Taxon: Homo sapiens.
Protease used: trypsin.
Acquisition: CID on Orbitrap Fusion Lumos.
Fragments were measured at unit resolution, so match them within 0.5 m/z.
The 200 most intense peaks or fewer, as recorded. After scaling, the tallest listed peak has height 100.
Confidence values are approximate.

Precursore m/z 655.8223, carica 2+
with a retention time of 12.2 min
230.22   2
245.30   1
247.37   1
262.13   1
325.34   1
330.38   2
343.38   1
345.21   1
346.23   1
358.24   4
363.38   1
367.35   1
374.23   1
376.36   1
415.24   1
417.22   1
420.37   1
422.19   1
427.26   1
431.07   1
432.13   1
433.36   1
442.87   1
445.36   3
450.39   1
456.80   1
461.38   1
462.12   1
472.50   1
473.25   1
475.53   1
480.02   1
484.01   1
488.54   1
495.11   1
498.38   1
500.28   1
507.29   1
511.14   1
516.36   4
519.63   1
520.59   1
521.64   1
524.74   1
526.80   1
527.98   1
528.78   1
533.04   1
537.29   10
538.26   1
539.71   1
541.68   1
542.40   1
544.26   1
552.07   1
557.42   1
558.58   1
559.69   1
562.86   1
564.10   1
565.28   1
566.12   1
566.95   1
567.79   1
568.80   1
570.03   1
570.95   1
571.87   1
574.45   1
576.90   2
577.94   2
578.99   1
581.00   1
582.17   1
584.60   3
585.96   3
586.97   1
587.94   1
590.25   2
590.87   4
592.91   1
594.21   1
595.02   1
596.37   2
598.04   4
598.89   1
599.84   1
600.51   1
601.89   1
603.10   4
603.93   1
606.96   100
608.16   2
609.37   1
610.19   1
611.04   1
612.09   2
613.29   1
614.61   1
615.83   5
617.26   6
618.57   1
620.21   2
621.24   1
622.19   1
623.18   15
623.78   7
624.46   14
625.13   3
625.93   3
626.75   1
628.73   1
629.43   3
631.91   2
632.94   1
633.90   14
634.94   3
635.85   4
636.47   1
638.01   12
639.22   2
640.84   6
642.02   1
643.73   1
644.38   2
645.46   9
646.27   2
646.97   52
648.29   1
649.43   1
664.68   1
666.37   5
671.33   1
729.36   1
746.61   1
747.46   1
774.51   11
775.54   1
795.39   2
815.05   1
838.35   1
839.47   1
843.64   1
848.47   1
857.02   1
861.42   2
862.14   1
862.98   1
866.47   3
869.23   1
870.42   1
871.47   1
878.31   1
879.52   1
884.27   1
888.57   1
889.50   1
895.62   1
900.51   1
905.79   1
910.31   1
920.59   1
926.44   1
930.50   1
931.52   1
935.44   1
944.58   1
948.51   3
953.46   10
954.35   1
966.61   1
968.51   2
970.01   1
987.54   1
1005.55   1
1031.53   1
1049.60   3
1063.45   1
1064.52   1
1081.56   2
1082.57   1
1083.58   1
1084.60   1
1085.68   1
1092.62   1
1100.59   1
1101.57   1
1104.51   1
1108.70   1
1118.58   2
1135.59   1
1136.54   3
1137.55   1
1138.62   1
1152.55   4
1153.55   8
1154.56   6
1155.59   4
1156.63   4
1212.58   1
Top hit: [+229.1629]-QSAEESSTSR (99%)
PTMs: a TMT 6/10/11-plex tag on the N-terminus; Intensity explained: 26%; Bond coverage: 8 of 9; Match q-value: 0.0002; Protein's organism: Homo sapiens; Order not fixed by the main ion series: none
What each peak is: 537.29 = y5, 666.37 = y6, 866.47 = y8, 953.46 = y9, 358.24 = b1, 445.36 = b2, 516.36 = b3, 645.46 = b4, 774.51 = b5, 948.51 = b7, 1049.60 = b8, 1136.54 = b9, 330.38 = a1, 646.97 = parent-H2O^2, 538.26 = y5 13C, 646.27 = b4 13C, 775.54 = b5 13C, 954.35 = y9 13C, 1137.55 = b9 13C